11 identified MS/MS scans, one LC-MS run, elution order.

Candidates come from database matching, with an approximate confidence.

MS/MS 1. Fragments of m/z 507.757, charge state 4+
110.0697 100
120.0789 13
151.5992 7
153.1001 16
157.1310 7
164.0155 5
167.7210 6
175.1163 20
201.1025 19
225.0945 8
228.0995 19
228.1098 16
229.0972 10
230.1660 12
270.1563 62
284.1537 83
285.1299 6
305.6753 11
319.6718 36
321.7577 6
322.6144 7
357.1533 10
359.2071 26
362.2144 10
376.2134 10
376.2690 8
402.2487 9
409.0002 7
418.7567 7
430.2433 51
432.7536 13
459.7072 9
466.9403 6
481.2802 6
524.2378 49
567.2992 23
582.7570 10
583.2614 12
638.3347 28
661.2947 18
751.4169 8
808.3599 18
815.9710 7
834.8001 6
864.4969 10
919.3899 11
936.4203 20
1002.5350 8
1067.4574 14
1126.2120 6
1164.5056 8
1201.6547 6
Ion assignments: 175.1163 [y1]; 524.2378 [y4]; 661.2947 [y5]; 808.3599 [y6]; 936.4203 [y7]; 1067.4574 [y8]; 1164.5056 [y9]; 582.7570 [y9²⁺]; 359.2071 [b1]; 430.2433 [b2]; 567.2992 [b3]; 284.1537 [b3²⁺]; 638.3347 [b4]; 319.6718 [b4²⁺]; 751.4169 [b5]; 376.2134 [b5²⁺]; 864.4969 [b6]; 432.7536 [b6²⁺]; 481.2802 [b7²⁺]; 919.3899 [y7-NH3]; 459.7072 [y7-H2O²⁺]; 402.2487 [a2]; 201.1025 [internal PM-CO]; 225.0945 [internal HS]; 229.0972 [internal PM]; 285.1299 [internal FH]; 357.1533 [internal PMQ]; 110.0697 [Imm-H]; 120.0789 [Imm-F]; 230.1660 [intact tag]; 583.2614 [y9²⁺ M+1]
Shortlist:
* (+229.16)-EAHAILPMQFHSFDR (very strong, 99%)
Elemental formula: C89[13C]4H139N24[15N]O24S
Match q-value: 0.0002
From protein: Neurobeachin (Nbea, Q9EPN1)
Species: Mus musculus

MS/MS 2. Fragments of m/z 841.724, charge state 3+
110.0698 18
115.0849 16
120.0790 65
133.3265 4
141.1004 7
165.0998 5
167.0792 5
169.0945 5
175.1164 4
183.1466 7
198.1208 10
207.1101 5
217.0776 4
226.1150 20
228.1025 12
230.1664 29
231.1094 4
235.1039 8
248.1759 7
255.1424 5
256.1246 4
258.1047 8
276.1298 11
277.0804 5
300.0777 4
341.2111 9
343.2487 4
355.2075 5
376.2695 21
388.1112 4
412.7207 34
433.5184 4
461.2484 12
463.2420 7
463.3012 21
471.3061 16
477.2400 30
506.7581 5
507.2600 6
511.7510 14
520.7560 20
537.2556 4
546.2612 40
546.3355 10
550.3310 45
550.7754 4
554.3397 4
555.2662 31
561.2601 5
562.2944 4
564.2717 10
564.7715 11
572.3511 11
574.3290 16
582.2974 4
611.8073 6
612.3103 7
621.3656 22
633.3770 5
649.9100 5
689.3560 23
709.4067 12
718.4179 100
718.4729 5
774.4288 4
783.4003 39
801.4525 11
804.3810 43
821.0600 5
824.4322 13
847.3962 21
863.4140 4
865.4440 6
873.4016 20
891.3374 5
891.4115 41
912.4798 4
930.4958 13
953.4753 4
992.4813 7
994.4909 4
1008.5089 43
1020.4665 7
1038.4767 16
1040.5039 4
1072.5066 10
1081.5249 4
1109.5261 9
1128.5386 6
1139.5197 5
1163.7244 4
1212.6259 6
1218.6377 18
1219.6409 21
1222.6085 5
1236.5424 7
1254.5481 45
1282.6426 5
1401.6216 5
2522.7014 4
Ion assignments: 376.2695 [y1]; 463.3012 [y2]; 550.3310 [y3]; 621.3656 [y4]; 718.4179 [y5]; 865.4440 [y6]; 994.4909 [y7]; 461.2484 [b3]; 574.3290 [b4]; 689.3560 [b5]; 804.3810 [b6]; 891.4115 [b7]; 1038.4767 [b8]; 1139.5197 [b9]; 1254.5481 [b10]; 1401.6216 [b11]; 801.4525 [y6-CH4SO]; 930.4958 [y7-CH4SO]; 873.4016 [b7-H2O]; 1020.4665 [b8-H2O]; 1236.5424 [b10-H2O]; 546.3355 [a4]; 863.4140 [a7]; 256.1246 [internal PAS]; 120.0790 [Imm-F]; 230.1664 [intact tag]
Shortlist:
* (+229.16)-SGSIDDSFTDFQEM(+15.99)PASSK(+229.16) (very strong, 99%)
Elemental formula: C102[13C]8H169N23[15N]2O40S
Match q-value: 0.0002
From protein: Synergin gamma (Synrg, Q5SV85)
Species: Mus musculus

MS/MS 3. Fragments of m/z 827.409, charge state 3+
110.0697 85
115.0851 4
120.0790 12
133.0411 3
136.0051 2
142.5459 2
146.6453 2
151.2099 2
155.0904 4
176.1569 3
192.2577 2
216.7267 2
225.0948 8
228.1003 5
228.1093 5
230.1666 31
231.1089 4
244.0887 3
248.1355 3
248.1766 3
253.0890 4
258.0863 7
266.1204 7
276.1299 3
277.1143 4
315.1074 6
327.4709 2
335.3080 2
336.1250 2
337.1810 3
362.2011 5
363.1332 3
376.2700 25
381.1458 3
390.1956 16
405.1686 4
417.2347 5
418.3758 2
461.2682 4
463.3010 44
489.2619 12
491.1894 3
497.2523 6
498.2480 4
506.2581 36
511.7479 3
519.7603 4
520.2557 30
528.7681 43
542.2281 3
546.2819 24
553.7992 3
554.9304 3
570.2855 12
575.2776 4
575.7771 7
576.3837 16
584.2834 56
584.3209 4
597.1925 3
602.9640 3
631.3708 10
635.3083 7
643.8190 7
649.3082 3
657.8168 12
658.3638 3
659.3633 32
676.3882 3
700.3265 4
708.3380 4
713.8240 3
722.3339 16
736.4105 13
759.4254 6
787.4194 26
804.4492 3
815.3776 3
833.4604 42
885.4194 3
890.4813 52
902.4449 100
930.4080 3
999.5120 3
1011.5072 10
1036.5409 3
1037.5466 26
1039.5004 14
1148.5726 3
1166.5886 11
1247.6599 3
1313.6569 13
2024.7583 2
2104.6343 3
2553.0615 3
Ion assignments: 376.2700 [y1]; 463.3010 [y2]; 576.3837 [y3]; 736.4105 [y4]; 833.4604 [y5]; 417.2347 [y5²⁺]; 890.4813 [y6]; 1037.5466 [y7]; 1166.5886 [y8]; 1313.6569 [y9]; 390.1956 [b1]; 489.2619 [b2]; 546.2819 [b3]; 659.3633 [b4]; 787.4194 [b5]; 902.4449 [b6]; 1039.5004 [b7]; 520.2557 [b7²⁺]; 584.2834 [b8²⁺]; 657.8168 [b9²⁺]; 722.3339 [b10²⁺]; 1148.5726 [y8-H2O]; 885.4194 [b6-NH3]; 575.2776 [b8-H2O²⁺]; 649.3082 [b9-NH3²⁺]; 713.8240 [b10-NH3²⁺]; 815.3776 [b12-H2O²⁺]; 362.2011 [a1]; 461.2682 [a2]; 631.3708 [a4]; 759.4254 [a5]; 1011.5072 [a7]; 225.0948 [internal DH-CO]; 244.0887 [internal QD]; 248.1355 [internal QF-CO]; 253.0890 [internal DH]; 258.0863 [internal PC(+57.02)]; 266.1204 [internal HQ]; 276.1299 [internal QF]; 277.1143 [internal FE]; 315.1074 [internal GPC(+57.02)]; 381.1458 [internal QDH]; 405.1686 [internal QFE]; 542.2281 [internal HQFE]; 110.0697 [Imm-H]; 120.0790 [Imm-F]; 133.0411 [Imm-C(cam)]; 230.1666 [intact tag]
Shortlist:
* (+229.16)-C(+57.02)VGLQDHQFEFGPC(+57.02)ISK(+229.16) (very strong, 99%)
Elemental formula: C104[13C]8H172N26[15N]2O31S2
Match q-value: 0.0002
From protein: Reversion-inducing cysteine-rich protein with Kazal motifs (Reck, Q9Z0J1)
Species: Mus musculus

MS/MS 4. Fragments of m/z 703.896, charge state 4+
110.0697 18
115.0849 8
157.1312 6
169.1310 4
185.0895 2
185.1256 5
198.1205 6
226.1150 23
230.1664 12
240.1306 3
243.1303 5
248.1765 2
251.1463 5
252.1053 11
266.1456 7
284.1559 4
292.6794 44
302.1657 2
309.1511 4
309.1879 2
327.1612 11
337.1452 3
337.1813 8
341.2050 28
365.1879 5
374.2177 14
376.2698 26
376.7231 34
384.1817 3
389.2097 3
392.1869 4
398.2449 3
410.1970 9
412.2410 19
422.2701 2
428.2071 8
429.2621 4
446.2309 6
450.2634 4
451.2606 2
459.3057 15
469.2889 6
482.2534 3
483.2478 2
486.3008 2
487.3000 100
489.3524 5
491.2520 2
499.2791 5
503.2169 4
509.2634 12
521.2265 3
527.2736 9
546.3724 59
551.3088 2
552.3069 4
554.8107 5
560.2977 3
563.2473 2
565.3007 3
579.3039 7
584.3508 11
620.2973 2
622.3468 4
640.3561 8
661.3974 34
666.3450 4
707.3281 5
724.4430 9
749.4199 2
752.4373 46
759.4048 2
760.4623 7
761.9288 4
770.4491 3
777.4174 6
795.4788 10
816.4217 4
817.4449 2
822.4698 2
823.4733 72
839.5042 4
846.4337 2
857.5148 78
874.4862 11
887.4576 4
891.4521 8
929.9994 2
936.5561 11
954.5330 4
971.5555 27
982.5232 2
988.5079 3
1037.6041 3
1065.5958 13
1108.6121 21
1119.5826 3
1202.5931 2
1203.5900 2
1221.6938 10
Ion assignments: 376.2698 [y1]; 489.3524 [y2]; 546.3724 [y3]; 661.3974 [y4]; 760.4623 [y5]; 857.5148 [y6]; 429.2621 [y6²⁺]; 971.5555 [y7]; 1108.6121 [y8]; 554.8107 [y8²⁺]; 1221.6938 [y9]; 761.9288 [y12²⁺]; 874.4862 [y14²⁺]; 374.2177 [b2]; 487.3000 [b3]; 584.3508 [b4]; 752.4373 [b6]; 823.4733 [b7]; 936.5561 [b8]; 1065.5958 [b9]; 839.5042 [y6-H2O]; 954.5330 [y7-NH3]; 817.4449 [y13-NH3²⁺]; 929.9994 [y15-H2O²⁺]; 469.2889 [b3-H2O]; 459.3057 [a3]; 724.4430 [a6]; 795.4788 [a7]; 1037.6041 [a9]; 157.1312 [internal AL-CO]; 185.1256 [internal AL]; 198.1205 [internal PQ-CO]; 226.1150 [internal PQ]; 240.1306 [internal PAA]; 243.1303 [internal LE]; 251.1463 [internal IH]; 252.1053 [internal HN]; 266.1456 [internal PPA]; 284.1559 [internal TTV-H2O]; 302.1657 [internal TTV]; 309.1511 [internal PQT-H2O]; 327.1612 [internal PQT]; 337.1813 [internal PPAA]; 365.1879 [internal IHN]; 428.2071 [internal PQTT]; 450.2634 [internal PPAAL]; 451.2606 [internal TVIH]; 482.2534 [internal PAALE]; 527.2736 [internal PQTTV]; 579.3039 [internal PPAALE]; 640.3561 [internal PQTTVI]; 110.0697 [Imm-H]; 230.1664 [intact tag]
Shortlist:
* (+229.16)-GSLPPAALEPQTTVIHNPVDGIK(+229.16) (very strong, 99%)
Elemental formula: C121[13C]8H212N30[15N]2O37
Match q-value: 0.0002
From protein: Calcium/calmodulin-dependent protein kinase type II subunit beta (Camk2b, P28652)
Species: Mus musculus
Looks chimeric with: (+229.16)-AVC(+57.02)M(+15.99)LSNTTAIAEAWAR/3 at m/z 704.02, with 560.2977 [b3]; 707.3281 [b4]; 816.4217 [y7]; 887.4576 [y8]; 988.5079 [y9]; 1203.5900 [y11]

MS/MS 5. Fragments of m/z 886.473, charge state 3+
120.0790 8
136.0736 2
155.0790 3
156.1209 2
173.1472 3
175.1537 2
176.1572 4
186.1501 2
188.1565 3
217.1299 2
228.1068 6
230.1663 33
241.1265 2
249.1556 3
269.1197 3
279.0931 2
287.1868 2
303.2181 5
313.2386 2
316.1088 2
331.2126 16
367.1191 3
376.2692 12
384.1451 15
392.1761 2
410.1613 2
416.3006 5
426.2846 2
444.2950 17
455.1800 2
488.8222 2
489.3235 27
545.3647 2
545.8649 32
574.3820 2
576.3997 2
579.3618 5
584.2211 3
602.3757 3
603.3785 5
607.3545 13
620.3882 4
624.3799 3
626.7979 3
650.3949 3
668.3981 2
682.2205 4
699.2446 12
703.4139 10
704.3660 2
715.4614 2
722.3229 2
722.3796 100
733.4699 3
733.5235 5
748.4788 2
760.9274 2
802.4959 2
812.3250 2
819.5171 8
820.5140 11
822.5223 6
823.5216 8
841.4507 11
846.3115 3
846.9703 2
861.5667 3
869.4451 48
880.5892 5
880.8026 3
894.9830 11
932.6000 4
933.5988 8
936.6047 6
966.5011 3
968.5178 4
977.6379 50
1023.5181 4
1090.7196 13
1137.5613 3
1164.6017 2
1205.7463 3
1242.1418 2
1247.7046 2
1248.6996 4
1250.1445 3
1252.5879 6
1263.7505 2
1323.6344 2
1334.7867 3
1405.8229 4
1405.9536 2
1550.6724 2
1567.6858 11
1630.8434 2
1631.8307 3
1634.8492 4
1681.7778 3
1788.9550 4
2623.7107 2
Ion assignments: 376.2692 [y1]; 733.5235 [y2]; 880.5892 [y3]; 977.6379 [y4]; 489.3235 [y4²⁺]; 1090.7196 [y5]; 545.8649 [y5²⁺]; 1205.7463 [y6]; 603.3785 [y6²⁺]; 1334.7867 [y7]; 1405.8229 [y8]; 703.4139 [y8²⁺]; 760.9274 [y9²⁺]; 1788.9550 [y12]; 894.9830 [y12²⁺]; 968.5178 [y13²⁺]; 331.2126 [b1]; 444.2950 [b2]; 607.3545 [b3]; 722.3796 [b4]; 869.4451 [b5]; 966.5011 [b6]; 1023.5181 [b7]; 1137.5613 [b8]; 1252.5879 [b9]; 1567.6858 [b12]; 426.2846 [b2-H2O]; 704.3660 [b4-H2O]; 1550.6724 [b12-NH3]; 303.2181 [a1]; 416.3006 [a2]; 579.3618 [a3]; 841.4507 [a5]; 880.8026 [p-NH3³⁺]; 155.0790 [internal PG]; 269.1197 [internal PGN]; 279.0931 [internal YD]; 316.1088 [internal DAE]; 384.1451 [internal PGND]; 392.1761 [internal LYD]; 455.1800 [internal PGNDA]; 584.2211 [internal PGNDAE]; 602.3757 [internal PFK(+229.16)]; 715.4614 [internal LPFK(+229.16)]; 120.0790 [Imm-F]; 136.0736 [Imm-Y]; 230.1663 [intact tag]
Shortlist:
* (+229.16)-TLYDFPGNDAEDLPFK(+229.16)K(+229.16) (very strong, 99%)
Elemental formula: C115[13C]12H192N23[15N]3O35
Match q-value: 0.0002
From protein: Crk-like protein (Crkl, P47941)
Species: Mus musculus

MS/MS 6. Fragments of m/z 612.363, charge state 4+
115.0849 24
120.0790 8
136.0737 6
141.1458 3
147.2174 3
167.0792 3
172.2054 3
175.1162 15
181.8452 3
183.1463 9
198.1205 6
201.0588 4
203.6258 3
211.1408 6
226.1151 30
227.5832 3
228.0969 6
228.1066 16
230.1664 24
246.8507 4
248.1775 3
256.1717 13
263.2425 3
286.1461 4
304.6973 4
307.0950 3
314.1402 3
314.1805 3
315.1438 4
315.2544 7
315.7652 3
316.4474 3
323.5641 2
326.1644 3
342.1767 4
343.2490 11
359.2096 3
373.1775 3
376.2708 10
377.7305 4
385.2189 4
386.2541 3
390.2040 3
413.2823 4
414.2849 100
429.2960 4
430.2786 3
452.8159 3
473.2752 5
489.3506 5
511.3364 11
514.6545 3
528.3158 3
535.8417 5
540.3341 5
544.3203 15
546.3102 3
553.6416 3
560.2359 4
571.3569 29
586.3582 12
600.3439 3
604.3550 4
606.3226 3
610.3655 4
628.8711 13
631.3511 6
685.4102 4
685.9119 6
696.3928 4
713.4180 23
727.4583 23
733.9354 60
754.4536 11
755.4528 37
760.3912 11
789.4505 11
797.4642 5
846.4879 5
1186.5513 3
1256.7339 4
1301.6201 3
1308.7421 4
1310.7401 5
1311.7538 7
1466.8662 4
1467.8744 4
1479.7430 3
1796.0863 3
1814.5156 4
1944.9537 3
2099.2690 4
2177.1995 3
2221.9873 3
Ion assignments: 175.1162 [y1]; 390.2040 [y3]; 713.4180 [y6]; 535.8417 [y7²⁺]; 571.3569 [y8²⁺]; 1256.7339 [y9]; 628.8711 [y9²⁺]; 685.4102 [y10²⁺]; 1466.8662 [y11]; 733.9354 [y11²⁺]; 846.4879 [y13²⁺]; 343.2490 [b1]; 414.2849 [b2]; 511.3364 [b3]; 755.4528 [b5]; 286.1461 [y2-NH3]; 373.1775 [y3-NH3]; 696.3928 [y6-NH3]; 789.4505 [y12-NH3²⁺]; 315.2544 [a1]; 727.4583 [a5]; 183.1463 [internal PL-CO]; 198.1205 [internal PQ-CO]; 211.1408 [internal PL]; 226.1151 [internal PQ]; 326.1644 [internal PLD]; 342.1767 [internal PPF]; 429.2960 [internal AK(+229.16)]; 544.3203 [internal DAK(+229.16)]; 754.4536 [internal PLDAK(+229.16)]; 120.0790 [Imm-F]; 230.1664 [intact tag]; 685.9119 [y10²⁺ M+1]; 1467.8744 [y11 M+1]
Shortlist:
* (+229.16)-IAPPFPQPLDAK(+229.16)PLLSQR (very strong, 99%)
Elemental formula: C109[13C]8H190N26[15N]2O28
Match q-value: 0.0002
From protein: Leucine-rich repeat-containing protein 7 (Lrrc7, Q80TE7)
Species: Mus musculus

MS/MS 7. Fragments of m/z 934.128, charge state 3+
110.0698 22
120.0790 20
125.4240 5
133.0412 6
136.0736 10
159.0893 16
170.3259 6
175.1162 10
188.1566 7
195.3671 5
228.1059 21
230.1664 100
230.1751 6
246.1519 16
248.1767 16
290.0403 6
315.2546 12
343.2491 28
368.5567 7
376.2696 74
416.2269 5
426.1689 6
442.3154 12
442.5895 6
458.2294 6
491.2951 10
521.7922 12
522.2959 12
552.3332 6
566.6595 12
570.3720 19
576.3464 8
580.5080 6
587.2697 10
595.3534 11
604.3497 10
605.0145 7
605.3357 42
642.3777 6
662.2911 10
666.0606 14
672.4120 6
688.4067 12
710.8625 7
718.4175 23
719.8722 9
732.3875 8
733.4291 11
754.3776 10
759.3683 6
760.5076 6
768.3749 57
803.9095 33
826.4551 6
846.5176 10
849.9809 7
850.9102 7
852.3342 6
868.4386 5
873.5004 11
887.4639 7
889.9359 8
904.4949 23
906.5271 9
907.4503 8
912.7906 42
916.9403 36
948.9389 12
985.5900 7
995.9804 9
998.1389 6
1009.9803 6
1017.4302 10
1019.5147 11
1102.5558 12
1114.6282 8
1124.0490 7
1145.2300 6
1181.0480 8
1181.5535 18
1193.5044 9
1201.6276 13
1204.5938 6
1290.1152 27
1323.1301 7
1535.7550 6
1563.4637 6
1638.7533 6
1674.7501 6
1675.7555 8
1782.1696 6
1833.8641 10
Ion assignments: 376.2696 [y1]; 491.2951 [y2]; 246.1519 [y2²⁺]; 605.3357 [y3]; 718.4175 [y4]; 904.4949 [y5]; 1019.5147 [y6]; 343.2491 [b1]; 442.3154 [b2]; 570.3720 [b3]; 733.4291 [b4]; 846.5176 [b5]; 710.8625 [b9²⁺]; 1535.7550 [b10]; 768.3749 [b10²⁺]; 948.9389 [b13²⁺]; 887.4639 [y5-NH3]; 1102.5558 [y7-CH4SO]; 1201.6276 [y8-CH4SO]; 985.5900 [b6-NH3]; 1114.6282 [b7-NH3]; 759.3683 [b10-H2O²⁺]; 315.2546 [a1]; 912.7906 [p-CH4SO³⁺]; 133.0412 [Imm-C(cam)]; 136.0736 [Imm-Y]; 159.0893 [Imm-W]; 230.1664 [intact tag]
Shortlist:
* (+229.16)-LVQYLREC(+57.02)EDVM(+15.99)DWINDK(+229.16) (very strong, 99%)
Elemental formula: C117[13C]8H196N28[15N]2O38S2
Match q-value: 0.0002
From protein: Spectrin alpha chain, non-erythrocytic 1 (Sptan1, P16546)
Species: Mus musculus

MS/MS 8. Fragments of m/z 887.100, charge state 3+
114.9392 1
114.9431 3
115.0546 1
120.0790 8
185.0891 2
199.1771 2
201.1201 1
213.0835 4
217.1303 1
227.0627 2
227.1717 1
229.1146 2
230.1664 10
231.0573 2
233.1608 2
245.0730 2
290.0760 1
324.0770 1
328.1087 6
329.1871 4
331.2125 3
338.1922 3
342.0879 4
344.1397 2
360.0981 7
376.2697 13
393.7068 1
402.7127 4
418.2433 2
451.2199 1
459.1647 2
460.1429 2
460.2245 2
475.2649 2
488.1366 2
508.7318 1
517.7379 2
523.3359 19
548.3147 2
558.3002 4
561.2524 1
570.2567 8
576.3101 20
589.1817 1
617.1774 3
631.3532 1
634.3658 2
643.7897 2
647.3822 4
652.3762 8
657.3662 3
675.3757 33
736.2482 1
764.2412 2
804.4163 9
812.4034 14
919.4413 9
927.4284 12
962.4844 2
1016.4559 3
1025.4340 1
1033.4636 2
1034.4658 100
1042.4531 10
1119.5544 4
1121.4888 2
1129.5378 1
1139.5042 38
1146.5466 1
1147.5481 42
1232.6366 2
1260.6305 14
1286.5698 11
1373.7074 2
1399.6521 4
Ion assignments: 376.2697 [y1]; 523.3359 [y2]; 652.3762 [y3]; 812.4034 [y4]; 927.4284 [y5]; 1042.4531 [y6]; 1139.5042 [y7]; 570.2567 [y7²⁺]; 1286.5698 [y8]; 643.7897 [y8²⁺]; 1399.6521 [y9]; 331.2125 [b1]; 418.2433 [b2]; 475.2649 [b3]; 576.3101 [b4]; 675.3757 [b5]; 804.4163 [b6]; 919.4413 [b7]; 1034.4658 [b8]; 1147.5481 [b9]; 1260.6305 [b10]; 1373.7074 [b11]; 634.3658 [y3-H2O]; 1025.4340 [y6-NH3]; 1121.4888 [y7-H2O]; 561.2524 [y7-H2O²⁺]; 558.3002 [b4-H2O]; 657.3662 [b5-H2O]; 1016.4559 [b8-H2O]; 1129.5378 [b9-H2O]; 548.3147 [a4]; 647.3822 [a5]; 1119.5544 [a9]; 1232.6366 [a10]; 185.0891 [internal PD-CO]; 199.1771 [internal LI-CO]; 201.1201 [internal TV]; 213.0835 [internal PD]; 227.0627 [internal ED-H2O]; 227.1717 [internal LI]; 229.1146 [internal VE]; 231.0573 [internal DD]; 245.0730 [internal ED]; 290.0760 [internal C(+57.02)E]; 328.1087 [internal PDD]; 342.0879 [internal EDD-H2O]; 344.1397 [internal VED]; 360.0981 [internal EDD]; 459.1647 [internal VEDD]; 488.1366 [internal PDDC(+57.02)]; 617.1774 [internal PDDC(+57.02)E]; 764.2412 [internal PDDC(+57.02)EF]; 120.0790 [Imm-F]; 230.1664 [intact tag]
Shortlist:
* (+229.16)-TSGTVEDDLIIFPDDC(+57.02)EFK(+229.16) (very strong, 99%)
Elemental formula: C112[13C]8H185N23[15N]2O40S
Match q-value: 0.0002

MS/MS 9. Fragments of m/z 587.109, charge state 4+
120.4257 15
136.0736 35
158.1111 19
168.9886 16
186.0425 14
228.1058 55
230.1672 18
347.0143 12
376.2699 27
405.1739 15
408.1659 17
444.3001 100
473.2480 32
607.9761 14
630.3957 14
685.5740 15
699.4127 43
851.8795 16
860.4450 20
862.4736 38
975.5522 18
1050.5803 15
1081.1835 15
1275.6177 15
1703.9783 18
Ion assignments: 376.2699 [y1]; 444.3001 [y4²⁺]; 473.2480 [b2]; 699.4127 [b4]; 862.4736 [b5]; 975.5522 [b6]; 136.0736 [Imm-Y]; 230.1672 [intact tag]
Shortlist:
* (+229.16)-DQLIYLLEQLPGK(+229.16)K(+229.16) (strong, 90%)
Elemental formula: C101[13C]12H188N21[15N]3O28
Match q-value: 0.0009
From protein: Vacuolar protein sorting-associated protein 33B (Vps33b, P59016)
Species: Mus musculus

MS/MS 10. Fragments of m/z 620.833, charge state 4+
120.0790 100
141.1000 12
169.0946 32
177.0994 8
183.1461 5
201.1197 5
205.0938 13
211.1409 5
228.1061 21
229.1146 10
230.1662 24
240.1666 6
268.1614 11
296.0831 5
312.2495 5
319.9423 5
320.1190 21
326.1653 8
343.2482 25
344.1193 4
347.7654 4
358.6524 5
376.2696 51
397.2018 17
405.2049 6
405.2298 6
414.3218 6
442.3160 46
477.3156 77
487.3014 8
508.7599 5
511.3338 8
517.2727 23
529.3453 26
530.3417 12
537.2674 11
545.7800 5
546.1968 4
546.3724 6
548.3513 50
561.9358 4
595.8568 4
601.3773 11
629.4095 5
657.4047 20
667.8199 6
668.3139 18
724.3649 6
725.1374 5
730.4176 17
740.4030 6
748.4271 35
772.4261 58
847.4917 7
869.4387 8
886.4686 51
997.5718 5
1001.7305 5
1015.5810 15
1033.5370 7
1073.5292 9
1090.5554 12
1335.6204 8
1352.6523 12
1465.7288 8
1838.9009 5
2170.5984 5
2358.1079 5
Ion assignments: 376.2696 [y1]; 477.3156 [y2]; 548.3513 [y3]; 748.4271 [y5]; 847.4917 [y6]; 1015.5810 [y8]; 343.2482 [b1]; 442.3160 [b2]; 529.3453 [b3]; 657.4047 [b4]; 772.4261 [b5]; 886.4686 [b6]; 1033.5370 [b7]; 1090.5554 [b8]; 1352.6523 [b10]; 1465.7288 [b11]; 530.3417 [y3-H2O]; 601.3773 [y4-H2O]; 730.4176 [y5-H2O]; 997.5718 [y8-H2O]; 511.3338 [b3-H2O]; 869.4387 [b6-NH3]; 1073.5292 [b8-NH3]; 1335.6204 [b10-NH3]; 414.3218 [a2]; 629.4095 [a4]; 141.1000 [internal PA-CO]; 169.0946 [internal PA]; 177.0994 [internal FG-CO]; 183.1461 [internal LP-CO]; 201.1197 [internal DL-CO]; 205.0938 [internal FG]; 211.1409 [internal LP]; 229.1146 [internal DL]; 268.1614 [internal PAV]; 320.1190 [internal GFD]; 326.1653 [internal DLP]; 397.2018 [internal DLPA]; 120.0790 [Imm-F]; 230.1662 [intact tag]
Shortlist:
* (+229.16)-LVSQDNFGFDLPAVEAATK(+229.16) (very strong, 99%)
Elemental formula: C107[13C]8H180N24[15N]2O34
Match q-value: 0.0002
From protein: Spectrin beta chain, non-erythrocytic 1 (Sptbn1, Q62261)
Species: Mus musculus

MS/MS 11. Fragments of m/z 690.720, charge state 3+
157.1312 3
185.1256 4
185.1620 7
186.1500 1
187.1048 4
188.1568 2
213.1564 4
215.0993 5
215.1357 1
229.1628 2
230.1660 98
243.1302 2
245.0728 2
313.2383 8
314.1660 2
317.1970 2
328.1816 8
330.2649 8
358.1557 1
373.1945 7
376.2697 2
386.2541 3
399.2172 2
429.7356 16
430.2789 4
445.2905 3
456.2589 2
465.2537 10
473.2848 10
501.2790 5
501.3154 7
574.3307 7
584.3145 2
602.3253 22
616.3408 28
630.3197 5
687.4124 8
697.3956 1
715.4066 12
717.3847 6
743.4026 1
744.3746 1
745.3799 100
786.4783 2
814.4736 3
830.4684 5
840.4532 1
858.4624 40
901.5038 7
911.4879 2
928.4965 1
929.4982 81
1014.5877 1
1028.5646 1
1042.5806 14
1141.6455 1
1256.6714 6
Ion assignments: 376.2697 [y1]; 465.2537 [y6²⁺]; 1042.5806 [y7]; 1256.6714 [y9]; 814.4736 [b5]; 929.4982 [b6]; 1028.5646 [b7]; 1141.6455 [b8]; 911.4879 [b6-H2O]; 786.4783 [a5]; 901.5038 [a6]; 328.1816 [internal LDV]; 230.1660 [intact tag]
Shortlist:
* (+229.16)-EQITLDVLVEMGHK(+229.16) (strong, 90%)
Elemental formula: C86[13C]8H158N20[15N]2O27S
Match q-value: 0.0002
From protein: Poly [ADP-ribose] polymerase tankyrase-2 (Tnks2, Q3UES3)
Species: Mus musculus

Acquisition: The sample was prepared from Mus musculus. Sample details: run type: fraction series; material: striatum; mixed conditions: vehicle + L-dopa and sitagliptin + L-dopa; fraction: fraction 05. Proteins were cut into peptides with trypsin. MS2 spectra: HCD, acquired on Orbitrap Exploris 240.